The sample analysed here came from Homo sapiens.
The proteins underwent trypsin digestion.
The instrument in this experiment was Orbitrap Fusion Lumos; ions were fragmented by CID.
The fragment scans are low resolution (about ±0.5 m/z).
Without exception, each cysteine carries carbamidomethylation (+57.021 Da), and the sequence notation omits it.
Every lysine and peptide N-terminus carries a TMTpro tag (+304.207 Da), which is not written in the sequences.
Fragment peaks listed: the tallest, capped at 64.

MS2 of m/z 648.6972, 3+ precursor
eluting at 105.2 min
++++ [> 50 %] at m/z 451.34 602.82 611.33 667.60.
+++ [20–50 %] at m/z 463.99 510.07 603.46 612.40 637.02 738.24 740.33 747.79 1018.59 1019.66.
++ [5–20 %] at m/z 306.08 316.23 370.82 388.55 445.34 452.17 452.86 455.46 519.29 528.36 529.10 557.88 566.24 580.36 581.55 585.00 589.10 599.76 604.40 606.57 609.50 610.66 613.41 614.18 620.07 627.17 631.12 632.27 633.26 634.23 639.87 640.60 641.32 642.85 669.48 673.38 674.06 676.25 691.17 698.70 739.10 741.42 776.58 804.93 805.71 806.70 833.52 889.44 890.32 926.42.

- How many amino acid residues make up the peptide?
  11 residues.

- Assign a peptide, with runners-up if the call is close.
  1) TLSGLLEWECK [99%]

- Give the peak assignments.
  {"y2^2": 306.08, "y3^2": 370.82, "b6^2": 445.34, "y1": 451.34, "y1+i": 452.17, "y4^2": 463.99, "b7^2": 510.07, "b2": 519.29, "y5^2": 528.36, "y6^2": 585.00, "b8^2": 602.82, "y2": 611.33, "y7^2": 641.32, "p-H2O^3": 642.85, "b9^2": 667.60, "y3": 740.33, "y3+i": 741.42, "b5": 776.58, "b6": 889.44, "b6+i": 890.32, "y4": 926.42, "b7": 1018.59, "b7+i": 1019.66}